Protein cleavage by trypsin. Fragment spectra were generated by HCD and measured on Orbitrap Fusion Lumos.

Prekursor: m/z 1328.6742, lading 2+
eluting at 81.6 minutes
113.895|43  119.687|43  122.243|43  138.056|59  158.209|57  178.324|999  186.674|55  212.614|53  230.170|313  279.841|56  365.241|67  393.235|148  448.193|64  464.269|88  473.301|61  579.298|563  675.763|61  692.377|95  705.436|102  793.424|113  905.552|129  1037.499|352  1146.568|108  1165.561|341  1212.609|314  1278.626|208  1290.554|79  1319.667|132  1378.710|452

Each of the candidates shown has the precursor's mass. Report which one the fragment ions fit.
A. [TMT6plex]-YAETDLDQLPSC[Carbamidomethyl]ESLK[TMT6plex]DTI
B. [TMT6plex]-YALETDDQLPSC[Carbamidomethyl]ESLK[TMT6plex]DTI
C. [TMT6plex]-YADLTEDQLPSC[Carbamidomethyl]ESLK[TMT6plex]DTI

It is C, [TMT6plex]-YADLTEDQLPSC[Carbamidomethyl]ESLK[TMT6plex]DTI. The b and y ion matches total 9 for A, 9 for B and 12 for C.

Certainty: 0.99
Peak identities: 230.170 intact tag | 365.241 a1 | 393.235 b1 | 464.269 b2 | 579.298 b3 | 692.377 b4 | 705.436 y4 | 793.424 b5 | 905.552 y6 | 1037.499 b7 | 1146.568 b16-NH3^2+ | 1165.561 b8 | 1212.609 b17^2+ | 1278.626 b9 | 1319.667 prec-H2O^2+ | 1378.710 y10